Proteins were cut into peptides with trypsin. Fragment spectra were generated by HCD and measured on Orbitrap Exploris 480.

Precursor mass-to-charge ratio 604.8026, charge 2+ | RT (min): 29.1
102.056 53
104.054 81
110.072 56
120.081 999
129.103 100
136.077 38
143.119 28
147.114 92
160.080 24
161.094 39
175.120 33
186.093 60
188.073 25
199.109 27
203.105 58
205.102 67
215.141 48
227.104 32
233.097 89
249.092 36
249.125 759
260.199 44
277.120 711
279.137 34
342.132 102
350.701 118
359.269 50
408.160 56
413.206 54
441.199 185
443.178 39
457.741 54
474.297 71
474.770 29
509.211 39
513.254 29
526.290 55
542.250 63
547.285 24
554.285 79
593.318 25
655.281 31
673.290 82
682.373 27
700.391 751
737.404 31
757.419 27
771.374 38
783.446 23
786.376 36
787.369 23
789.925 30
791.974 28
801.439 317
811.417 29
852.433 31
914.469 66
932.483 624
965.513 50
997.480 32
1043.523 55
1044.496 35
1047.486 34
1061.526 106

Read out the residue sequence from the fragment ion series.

The uncharged mass of the precursor at m/z 604.8026 (2+) is 1207.591 Da.

y series from the C-terminal end, starting value H2O + H+ (19.018):
y1 147.114: +128.096 = K
y2 260.199: +113.085 = L/I
y3 359.269: +99.070 = V
y4 474.297: +115.028 = D
y6 700.391: +226.094 = perhaps E + P (order unknown)
y7 801.439: +101.048 = T
y8 932.483: +131.044 = M
y9 1061.526: +129.043 = E
Interval from the last y ion to the full peptide (MH+): 147.07 = F

b ions, from the N-terminus, starting at a proton (1.007):
b2 277.120: +276.113 = perhaps E + F (order unknown)
b3 408.160: +131.040 = M
b4 509.211: +101.051 = T

These singly charged ions give only part of the sequence: FEMT<gap 226.094>DVLK. L stands for leucine or isoleucine, which have the same mass.

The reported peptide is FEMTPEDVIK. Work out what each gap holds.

226.094 Da is PE, whose residues add up to 226.095.
Total: 1207.579 Da calculated, 1207.591 Da from the precursor.

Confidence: 99%
Fragment ions: {"102.056": "immonium E", "104.054": "immonium M", "120.081": "immonium F", "129.103": "y1-18", "147.114": "y1", "199.109": "internal TP", "205.102": "internal MT-28", "227.104": "internal PE", "233.097": "internal MT", "249.125": "a2", "260.199": "y2", "277.120": "b2", "342.132": "internal PED", "350.701": "y6^2", "359.269": "y3", "408.160": "b3", "441.199": "internal PEDV", "443.178": "internal TPED", "457.741": "y8-18^2", "474.297": "y4", "509.211": "b4", "554.285": "internal PEDVI", "700.391": "y6", "801.439": "y7", "914.469": "y8-18", "932.483": "y8", "1043.523": "y9-18", "1044.496": "y9-17", "1061.526": "y9"}